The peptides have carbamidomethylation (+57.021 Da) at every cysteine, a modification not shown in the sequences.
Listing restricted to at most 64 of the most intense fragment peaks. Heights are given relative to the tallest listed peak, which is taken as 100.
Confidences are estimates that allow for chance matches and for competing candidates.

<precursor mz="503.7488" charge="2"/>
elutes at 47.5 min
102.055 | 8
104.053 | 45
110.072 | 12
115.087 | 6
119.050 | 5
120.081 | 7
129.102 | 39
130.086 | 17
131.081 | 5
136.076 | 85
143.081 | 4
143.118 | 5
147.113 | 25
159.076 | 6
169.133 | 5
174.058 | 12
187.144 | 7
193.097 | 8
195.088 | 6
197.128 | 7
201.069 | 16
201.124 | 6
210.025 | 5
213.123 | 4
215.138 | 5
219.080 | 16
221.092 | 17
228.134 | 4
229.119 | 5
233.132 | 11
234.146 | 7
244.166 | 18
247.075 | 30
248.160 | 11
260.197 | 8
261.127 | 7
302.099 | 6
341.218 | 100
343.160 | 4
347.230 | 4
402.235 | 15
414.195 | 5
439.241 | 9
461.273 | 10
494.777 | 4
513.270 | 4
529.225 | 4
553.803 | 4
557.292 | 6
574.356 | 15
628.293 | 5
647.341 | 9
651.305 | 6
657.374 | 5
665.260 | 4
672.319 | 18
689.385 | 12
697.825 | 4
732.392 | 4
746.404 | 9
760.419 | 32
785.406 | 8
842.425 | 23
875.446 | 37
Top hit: MDADINVTK
Match confidence: confident
Close rivals: nothing close
PTMs: none
Molecular formula: C41H71N11O16S
Theoretical neutral mass: 1005.4801 Da
Matched intensity: 36%
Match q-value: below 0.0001
Source protein: Formin-binding protein 1 (FNBP1, Q96RU3)
Residues the ladder does not order: none
What each peak is:
102.055 | 8 (n/a)
104.053 | 45 (immonium M)
110.072 | 12 (n/a)
115.087 | 6 (n/a)
119.050 | 5 (n/a)
120.081 | 7 (n/a)
129.102 | 39 (y1-H2O+)
130.086 | 17 (y1-NH3+)
131.081 | 5 (n/a)
136.076 | 85 (n/a)
143.081 | 4 (n/a)
143.118 | 5 (n/a)
147.113 | 25 (y1+)
159.076 | 6 (n/a)
169.133 | 5 (n/a)
174.058 | 12 (n/a)
187.144 | 7 (n/a)
193.097 | 8 (n/a)
195.088 | 6 (n/a)
197.128 | 7 (n/a)
201.069 | 16 (n/a)
201.124 | 6 (n/a)
210.025 | 5 (n/a)
213.123 | 4 (n/a)
215.138 | 5 (n/a)
219.080 | 16 (a2+)
221.092 | 17 (n/a)
228.134 | 4 (n/a)
229.119 | 5 (n/a)
233.132 | 11 (n/a)
234.146 | 7 (n/a)
244.166 | 18 (n/a)
247.075 | 30 (b2+)
248.160 | 11 (y2+)
260.197 | 8 (n/a)
261.127 | 7 (n/a)
302.099 | 6 (DAD internal)
341.218 | 100 (n/a)
343.160 | 4 (DIN internal)
347.230 | 4 (y3+)
402.235 | 15 (n/a)
414.195 | 5 (ADIN internal)
439.241 | 9 (n/a)
461.273 | 10 (y4+)
494.777 | 4 (n/a)
513.270 | 4 (n/a)
529.225 | 4 (n/a)
553.803 | 4 (n/a)
557.292 | 6 (n/a)
574.356 | 15 (y5+)
628.293 | 5 (n/a)
647.341 | 9 (n/a)
651.305 | 6 (n/a)
657.374 | 5 (n/a)
665.260 | 4 (n/a)
672.319 | 18 (n/a)
689.385 | 12 (y6+)
697.825 | 4 (n/a)
732.392 | 4 (n/a)
746.404 | 9 (n/a)
760.419 | 32 (y7+)
785.406 | 8 (n/a)
842.425 | 23 (n/a)
875.446 | 37 (y8+)

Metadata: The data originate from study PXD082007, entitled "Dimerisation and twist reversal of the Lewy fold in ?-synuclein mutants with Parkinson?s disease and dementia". The sample was prepared from Homo sapiens. Sample conditions: material: brain; extract: sarkosyl-insoluble fraction; clinical group: Parkinson's disease; method: label-free LC-MS/MS, Q Exactive Plus. Digestion was done with trypsin. The method of fragmentation was HCD.